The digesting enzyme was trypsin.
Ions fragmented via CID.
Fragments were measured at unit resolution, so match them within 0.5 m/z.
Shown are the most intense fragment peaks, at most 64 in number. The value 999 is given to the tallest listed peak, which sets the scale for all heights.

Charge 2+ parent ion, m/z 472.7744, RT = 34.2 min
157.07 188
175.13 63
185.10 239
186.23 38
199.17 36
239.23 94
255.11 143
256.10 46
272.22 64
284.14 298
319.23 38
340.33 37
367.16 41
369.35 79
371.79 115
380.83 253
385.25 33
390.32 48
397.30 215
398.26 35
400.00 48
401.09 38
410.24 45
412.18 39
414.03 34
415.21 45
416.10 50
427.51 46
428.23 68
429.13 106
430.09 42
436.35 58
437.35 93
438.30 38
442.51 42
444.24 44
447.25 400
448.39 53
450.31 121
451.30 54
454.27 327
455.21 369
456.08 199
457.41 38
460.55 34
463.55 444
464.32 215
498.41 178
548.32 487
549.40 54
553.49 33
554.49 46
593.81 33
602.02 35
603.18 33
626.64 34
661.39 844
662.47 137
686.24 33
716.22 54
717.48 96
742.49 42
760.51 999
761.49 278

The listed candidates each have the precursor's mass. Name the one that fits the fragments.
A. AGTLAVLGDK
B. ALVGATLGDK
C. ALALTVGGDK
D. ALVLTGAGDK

(D)

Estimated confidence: 0.99
Explained peaks: {"a2": 157.07, "b2": 185.10, "b3": 284.14, "y3": 319.23, "a4": 369.35, "y8-H2O^2": 371.79, "y8^2": 380.83, "y4": 390.32, "b4": 397.30, "b4+i": 398.26, "y9^2": 437.35, "y5": 447.25, "y5+i": 448.39, "prec-H2O^2": 463.55, "b5": 498.41, "y6": 548.32, "y6+i": 549.40, "y7": 661.39, "y7+i": 662.47, "y8-H2O": 742.49, "y8": 760.51, "y8+i": 761.49}